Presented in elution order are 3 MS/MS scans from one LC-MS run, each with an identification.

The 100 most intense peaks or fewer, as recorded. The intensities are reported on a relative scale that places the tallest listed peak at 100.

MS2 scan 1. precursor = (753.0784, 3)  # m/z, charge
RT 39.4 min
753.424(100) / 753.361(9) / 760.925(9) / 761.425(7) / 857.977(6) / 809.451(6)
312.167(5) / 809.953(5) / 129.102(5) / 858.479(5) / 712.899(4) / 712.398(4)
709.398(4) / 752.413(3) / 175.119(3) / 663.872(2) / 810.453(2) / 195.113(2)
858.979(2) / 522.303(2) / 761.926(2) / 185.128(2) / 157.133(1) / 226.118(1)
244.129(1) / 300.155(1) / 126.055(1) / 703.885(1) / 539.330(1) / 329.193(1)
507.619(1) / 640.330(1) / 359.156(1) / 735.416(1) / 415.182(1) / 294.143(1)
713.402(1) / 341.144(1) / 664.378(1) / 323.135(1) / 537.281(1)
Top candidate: ALDDKPPPPPPPVGNRPSIHR
How sure: fairly confident, 90%
Modifications: none
Formula: C101H161N31O28
Calculated monoisotopic mass: 2256.2127 Da
Matched intensity: 34%
Explained peaks:
157.133: a2
175.119: y1
185.128: b2
195.113: internal PP
244.129: internal DK
300.155: b3
359.156: internal DDK
415.182: b4
640.330: b6
663.872: y12^2
664.378: y12^2 isotope
703.885: y13-NH3^2
712.398: y13^2
712.899: y13^2 isotope
713.402: y13^2 2nd isotope
760.925: y14^2
761.425: y14^2 isotope
761.926: y14^2 2nd isotope
809.451: y15^2
809.953: y15^2 isotope
810.453: y15^2 2nd isotope
857.977: y16^2
858.479: y16^2 isotope
858.979: y16^2 2nd isotope

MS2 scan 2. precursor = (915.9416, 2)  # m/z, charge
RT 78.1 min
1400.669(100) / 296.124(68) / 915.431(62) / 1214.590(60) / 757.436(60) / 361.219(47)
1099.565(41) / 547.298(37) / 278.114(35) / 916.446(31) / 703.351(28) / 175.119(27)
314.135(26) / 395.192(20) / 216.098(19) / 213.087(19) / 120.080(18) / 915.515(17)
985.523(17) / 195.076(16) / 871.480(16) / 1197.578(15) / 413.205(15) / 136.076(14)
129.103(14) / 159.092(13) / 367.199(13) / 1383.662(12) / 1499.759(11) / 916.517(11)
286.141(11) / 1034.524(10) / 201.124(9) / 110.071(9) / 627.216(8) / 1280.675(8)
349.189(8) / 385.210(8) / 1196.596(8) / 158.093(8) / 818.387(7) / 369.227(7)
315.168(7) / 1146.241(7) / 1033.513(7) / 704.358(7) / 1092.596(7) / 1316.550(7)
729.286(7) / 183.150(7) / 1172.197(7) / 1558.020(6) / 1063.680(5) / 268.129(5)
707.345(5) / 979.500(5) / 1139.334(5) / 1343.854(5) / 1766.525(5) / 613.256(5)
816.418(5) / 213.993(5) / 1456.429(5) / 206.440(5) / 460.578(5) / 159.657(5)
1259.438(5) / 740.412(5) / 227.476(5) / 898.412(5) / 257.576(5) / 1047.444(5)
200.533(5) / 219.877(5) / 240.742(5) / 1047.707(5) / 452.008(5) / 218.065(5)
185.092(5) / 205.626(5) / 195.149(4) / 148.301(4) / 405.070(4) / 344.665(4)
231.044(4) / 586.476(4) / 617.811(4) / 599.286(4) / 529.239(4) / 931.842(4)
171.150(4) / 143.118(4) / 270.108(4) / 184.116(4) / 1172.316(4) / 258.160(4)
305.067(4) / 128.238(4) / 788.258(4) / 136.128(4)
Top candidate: [Acetyl]-TSTVWDNNNPIWSVR
How sure: confident, 99%
Modifications: acetylation on the N-terminus
Formula: C81H119N23O26
Calculated monoisotopic mass: 1829.8697 Da
Matched intensity: 40%
Explained peaks:
158.093: y1-NH3
159.092: imm. W
175.119: y1
201.124: internal TV
213.087: b2-H2O
314.135: b3-H2O
361.219: y3
413.205: b4-H2O
547.298: y4
599.286: b5-H2O
740.412: y6-NH3
757.436: y6
871.480: y7
985.523: y8
1099.565: y9
1214.590: y10
1400.669: y11

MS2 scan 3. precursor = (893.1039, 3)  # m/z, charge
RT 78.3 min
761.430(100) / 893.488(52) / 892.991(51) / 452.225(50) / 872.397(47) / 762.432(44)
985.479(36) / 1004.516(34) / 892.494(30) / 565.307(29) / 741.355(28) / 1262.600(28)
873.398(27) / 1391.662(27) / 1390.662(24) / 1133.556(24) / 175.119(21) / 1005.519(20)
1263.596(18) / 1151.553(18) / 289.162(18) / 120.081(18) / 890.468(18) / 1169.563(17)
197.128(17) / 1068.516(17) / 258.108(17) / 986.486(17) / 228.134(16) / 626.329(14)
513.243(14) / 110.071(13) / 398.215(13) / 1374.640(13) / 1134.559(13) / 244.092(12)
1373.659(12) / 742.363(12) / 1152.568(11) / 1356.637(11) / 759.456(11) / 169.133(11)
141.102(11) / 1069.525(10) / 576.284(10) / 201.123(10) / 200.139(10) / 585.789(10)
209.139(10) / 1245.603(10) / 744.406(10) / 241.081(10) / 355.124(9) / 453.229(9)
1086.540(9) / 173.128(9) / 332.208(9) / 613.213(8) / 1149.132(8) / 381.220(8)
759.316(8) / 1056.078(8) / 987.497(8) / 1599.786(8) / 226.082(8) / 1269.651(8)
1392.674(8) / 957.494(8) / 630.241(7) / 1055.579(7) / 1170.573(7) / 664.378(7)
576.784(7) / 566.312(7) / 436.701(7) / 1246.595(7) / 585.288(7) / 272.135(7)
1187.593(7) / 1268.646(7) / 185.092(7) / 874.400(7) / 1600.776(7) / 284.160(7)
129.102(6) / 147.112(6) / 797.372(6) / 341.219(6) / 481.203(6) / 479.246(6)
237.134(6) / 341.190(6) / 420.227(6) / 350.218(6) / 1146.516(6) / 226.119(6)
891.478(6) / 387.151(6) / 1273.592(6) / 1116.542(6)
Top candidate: IFHDLDMLTTVQEENEPVIYNR picked at isotope +1
How sure: fairly confident, 90%
Modifications: none
Formula: C118H182N30O39S
Calculated monoisotopic mass: 2675.2901 Da
Matched intensity: 69%
Explained peaks:
110.071: imm. H
120.081: imm. F
169.133: internal PV-CO
173.128: internal TV-CO
175.119: y1
197.128: internal PV
200.139: internal VQ-CO
201.123: internal TV
226.082: internal EN-H2O
228.134: internal VQ
244.092: internal EN
258.108: internal QE
272.135: y2-NH3
289.162: y2
381.220: y6^2
387.151: internal QEE
398.215: b3
436.701: b7^2
452.225: y3
453.229: y3 isotope
481.203: internal HDLD
513.243: b4
565.307: y4
566.312: y4 isotope
585.288: b10-H2O^2
585.789: b10-H2O^2 isotope
626.329: b5
664.378: y5
741.355: b6
742.363: b6 isotope
744.406: y6-NH3
761.430: y6
762.432: y6 isotope
872.397: b7
873.398: b7 isotope
874.400: b7 2nd isotope
890.468: y7
891.478: y7 isotope
985.479: b8
986.486: b8 isotope
987.497: b8 2nd isotope
1004.516: y8
1005.519: y8 isotope
1068.516: b9-H2O
1069.525: b9-H2O isotope
1086.540: b9
1116.542: y9-NH3
1133.556: y9
1134.559: y9 isotope
1169.563: b10-H2O
1170.573: b10-H2O isotope
1262.600: y10
1263.596: y10 isotope
1268.646: b11-H2O
1269.651: b11-H2O isotope
1273.592: y21-NH3^2
1390.662: y11
1391.662: y11 isotope
1392.674: y11 2nd isotope

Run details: The sample analysed here came from Homo sapiens. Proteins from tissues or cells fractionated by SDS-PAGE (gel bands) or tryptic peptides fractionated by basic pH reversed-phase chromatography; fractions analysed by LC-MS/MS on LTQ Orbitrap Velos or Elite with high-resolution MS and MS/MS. Sample details: clinical group: histologically normal; time: adult; material: CD8+ T cells; extract: SDS-PAGE gel protein fractionation; method: gel fractionation, LTQ Orbitrap Elite; fraction: 13. The digesting enzyme was trypsin. Fragmentation was carried out by HCD.